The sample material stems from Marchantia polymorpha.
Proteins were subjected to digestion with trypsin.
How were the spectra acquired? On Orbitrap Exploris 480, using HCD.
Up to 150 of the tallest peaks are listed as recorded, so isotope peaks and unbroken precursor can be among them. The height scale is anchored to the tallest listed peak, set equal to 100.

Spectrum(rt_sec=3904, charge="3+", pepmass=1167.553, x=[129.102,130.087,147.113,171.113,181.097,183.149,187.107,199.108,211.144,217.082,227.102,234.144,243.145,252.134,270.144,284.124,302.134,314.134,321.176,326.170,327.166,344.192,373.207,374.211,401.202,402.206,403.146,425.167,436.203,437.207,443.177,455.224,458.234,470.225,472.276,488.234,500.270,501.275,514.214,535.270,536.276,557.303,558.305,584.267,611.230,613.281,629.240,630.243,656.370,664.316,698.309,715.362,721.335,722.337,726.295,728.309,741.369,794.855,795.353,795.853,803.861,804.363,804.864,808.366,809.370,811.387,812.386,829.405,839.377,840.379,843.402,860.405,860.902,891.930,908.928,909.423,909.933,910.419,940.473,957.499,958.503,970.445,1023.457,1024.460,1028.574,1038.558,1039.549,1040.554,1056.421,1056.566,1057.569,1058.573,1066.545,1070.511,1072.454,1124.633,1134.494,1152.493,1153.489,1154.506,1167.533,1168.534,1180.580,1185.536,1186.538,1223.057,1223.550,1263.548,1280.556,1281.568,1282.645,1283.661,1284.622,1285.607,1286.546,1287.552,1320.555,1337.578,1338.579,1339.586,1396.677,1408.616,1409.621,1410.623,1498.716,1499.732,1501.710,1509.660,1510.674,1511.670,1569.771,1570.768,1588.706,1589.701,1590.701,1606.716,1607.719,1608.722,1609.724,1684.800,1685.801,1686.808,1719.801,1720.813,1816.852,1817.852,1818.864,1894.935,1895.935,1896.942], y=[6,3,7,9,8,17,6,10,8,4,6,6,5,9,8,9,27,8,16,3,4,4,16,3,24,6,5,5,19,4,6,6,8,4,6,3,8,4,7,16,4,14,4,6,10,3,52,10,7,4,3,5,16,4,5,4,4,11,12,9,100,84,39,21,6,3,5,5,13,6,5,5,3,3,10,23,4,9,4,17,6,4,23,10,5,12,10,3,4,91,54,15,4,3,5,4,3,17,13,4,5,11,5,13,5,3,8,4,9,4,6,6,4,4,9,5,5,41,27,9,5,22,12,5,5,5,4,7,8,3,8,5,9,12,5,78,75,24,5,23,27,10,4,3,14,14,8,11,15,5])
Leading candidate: VSDVVSQNKVPESEADPLPTAGQENTSGEVDSSK
Assignment confidence: near certain
PTMs: none
Calculated monoisotopic mass: 3499.6438 Da
Matched intensity: 86%
Bond coverage: 27 of 33
Organism: Marchantia polymorpha
Neutral mass: 3499.637 Da
Order not shown by the fragments: V1-S2, S6-Q7, P11-A15
Ions assigned: 803.861 is y16^2, 1056.566 is b10, 804.363 is y16^2 iso1, 1606.716 is y16, 1607.719 is y16 iso1, 1057.569 is b10 iso1, 629.240 is PESEAD internal, 1337.578 is y13, 804.864 is y16^2 iso2, 302.134 is b3, 1685.801 is b16 iso1, 1338.579 is y13 iso1, 1608.722 is y16 iso2, 401.202 is b4, 1684.800 is b16, 909.423 is y9, 1023.457 is y10, 1408.616 is y14, 808.366 is y8, 436.203 is y4, 957.499 is b9, 1152.493 is y11, 183.149 is PL-28 internal, 321.176 is y3, 535.270 is y5, 721.335 is y7, 373.207 is a4, 1058.573 is b10 iso2, 1895.935 is b18 iso1, 1817.852 is y18 iso1, 1816.852 is y18, 1153.489 is y11 iso1, 795.353 is y16-17^2, 1409.621 is y14 iso1, 1589.701 is y16-17, 1038.558 is b10-18, 794.855 is y16-18^2, 1894.935 is b18, 199.108 is PT internal, 908.928 is y18^2, 1024.460 is y10 iso1, 630.243 is PESEAD internal iso1, 1686.808 is b16 iso2, 284.124 is b3-18, 1588.706 is y16-18, 252.134 is PTA-18 internal, 171.113 is PT-28 internal, 795.853 is y16-17^2 iso1, 1339.586 is y13 iso2, 910.419 is y9 iso1, 1280.556 is y12, 211.144 is PL internal, 1510.674 is y15 iso1, 1818.864 is y18 iso2, 458.234 is SQNK internal, 500.270 is b5, 270.144 is PTA internal, 1223.550 is y24^2 iso1, 1569.771 is b15, 181.097 is PT-18 internal, 314.134 is PES internal, 1509.660 is y15, 514.214 is PESEA internal, 147.113 is y1, 958.503 is b9 iso1, 129.102 is y1-18, 227.102 is PE internal, 443.177 is PESE internal, 455.224 is PTAGQ internal, 472.276 is a5, 402.206 is b4 iso1, 234.144 is y2, 809.370 is y8 iso1, 584.267 is PTAGQE internal, 187.107 is b2, 1320.555 is y13-17, 829.405 is b8, 1609.724 is y16 iso3, 1410.623 is y14 iso2, 1896.942 is b18 iso2, 860.405 is y17^2, 403.146 is SEAD internal, 1570.768 is b15 iso1, 1028.574 is a10, 243.145 is NK internal, 1590.701 is y16-17 iso1, 715.362 is b7, 327.166 is PTAG internal, 437.207 is y4 iso1, 536.276 is y5 iso1, 1281.568 is y12 iso1, 664.316 is y6, 501.275 is b5 iso1, 940.473 is b9-17, 1719.801 is y17, 217.082 is ES internal, 722.337 is y7 iso1, 1134.494 is y11-18, 1511.670 is y15 iso2, 811.387 is b8-18, 860.902 is y17^2 iso1, 374.211 is a4 iso1, 326.170 is VPE internal, 1223.057 is y24^2, 130.087 is y1-17, 1720.813 is y17 iso1